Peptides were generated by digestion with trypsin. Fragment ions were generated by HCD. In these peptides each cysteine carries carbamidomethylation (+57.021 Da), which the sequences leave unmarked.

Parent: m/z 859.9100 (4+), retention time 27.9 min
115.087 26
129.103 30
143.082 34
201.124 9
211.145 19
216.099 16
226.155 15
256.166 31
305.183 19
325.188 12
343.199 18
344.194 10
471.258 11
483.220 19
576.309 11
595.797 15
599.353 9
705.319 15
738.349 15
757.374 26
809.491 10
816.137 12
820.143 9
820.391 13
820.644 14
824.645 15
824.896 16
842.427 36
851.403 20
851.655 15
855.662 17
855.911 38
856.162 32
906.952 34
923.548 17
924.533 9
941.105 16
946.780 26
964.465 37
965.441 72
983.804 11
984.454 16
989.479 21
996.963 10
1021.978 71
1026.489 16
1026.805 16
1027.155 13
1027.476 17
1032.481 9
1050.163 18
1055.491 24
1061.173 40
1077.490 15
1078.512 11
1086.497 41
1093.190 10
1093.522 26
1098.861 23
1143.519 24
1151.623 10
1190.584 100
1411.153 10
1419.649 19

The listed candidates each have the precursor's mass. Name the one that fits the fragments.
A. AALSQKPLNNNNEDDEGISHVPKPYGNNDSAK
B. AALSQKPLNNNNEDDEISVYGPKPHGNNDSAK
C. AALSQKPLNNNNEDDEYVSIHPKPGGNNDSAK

Option A: AALSQKPLNNNNEDDEGISHVPKPYGNNDSAK. Matches among the b and y ions: 27 for A, 22 for B and 22 for C.

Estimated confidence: fairly confident
Peaks accounted for: a2 = 115.087, y1-H2O = 129.103, b2 = 143.082, y2-NH3 = 201.124, internal PL = 211.145, internal SQ = 216.099, internal KP = 226.155, b3 = 256.166, y3 = 305.183, b4-H2O = 325.188, b4 = 343.199, internal SQK = 344.194, b5 = 471.258, y9^2 = 483.220, b11^2 = 576.309, y11^2 = 595.797, b6 = 599.353, y7 = 705.319, y14^2 = 757.374, b8 = 809.491, y16^2 = 842.427, precursor-NH3^4 = 855.662, precursor-NH3^4+i = 855.911, precursor-NH3^4+2i = 856.162, y17^2 = 906.952, y26^3 = 946.780, y18^2 = 964.465, y9 = 965.441, y27^3 = 989.479, b19-H2O^2 = 996.963, y19^2 = 1021.978, y29^3 = 1061.173, y20-H2O^2 = 1077.490, y20^2 = 1086.497, y10 = 1093.522, y30^3 = 1098.861, y21^2 = 1143.519, b11 = 1151.623, y11 = 1190.584, y26-NH3^2 = 1411.153, y26^2 = 1419.649